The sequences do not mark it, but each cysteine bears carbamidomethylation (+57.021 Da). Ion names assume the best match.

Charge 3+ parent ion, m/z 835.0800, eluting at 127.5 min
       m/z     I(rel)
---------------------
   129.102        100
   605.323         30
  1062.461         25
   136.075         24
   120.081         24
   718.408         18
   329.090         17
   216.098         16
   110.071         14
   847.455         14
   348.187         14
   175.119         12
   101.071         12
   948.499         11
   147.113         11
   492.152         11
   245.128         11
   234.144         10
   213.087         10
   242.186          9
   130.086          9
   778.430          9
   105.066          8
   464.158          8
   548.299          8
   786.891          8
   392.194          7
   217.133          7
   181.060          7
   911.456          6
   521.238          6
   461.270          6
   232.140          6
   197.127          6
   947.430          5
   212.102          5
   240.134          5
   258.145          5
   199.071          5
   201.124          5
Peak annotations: imm. Q at 101.071 | imm. F at 120.081 | y1-H2O at 129.102 | y1-NH3 at 130.086 | y1 at 147.113 | y2 at 234.144 | int. IGS-H2O at 240.134 | b2 at 242.186 | int. IGS at 258.145 | y3 at 348.187 | int. PFF at 392.194 | y4 at 461.270 | int. PFFE at 521.238 | y5 at 548.299 | y6 at 605.323 | y7 at 718.408 | y8 at 847.455 | y9 at 948.499
Candidates:
* LKPFFEGMSQSSSQTEIGSLNSK with an M+1 precursor	90%
Elemental formula: C108H172N28O38S; Protein: Phosphofurin acidic cluster sorting protein 1 (PACS1, Q6VY07); Protein's organism: Homo sapiens; Measured neutral mass: 2502.218 Da (M+1 peak); Order taken from the database: L1-K2, P3-Q14

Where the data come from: The sample was obtained from Homo sapiens. Sample details: material: primary fibroblasts; treatment: untreated control; extract: cytoplasmic fraction; method: LC-MS/MS data-dependent, Q Exactive, label-free. The proteins were cleaved with trypsin. Fragmentation type: HCD.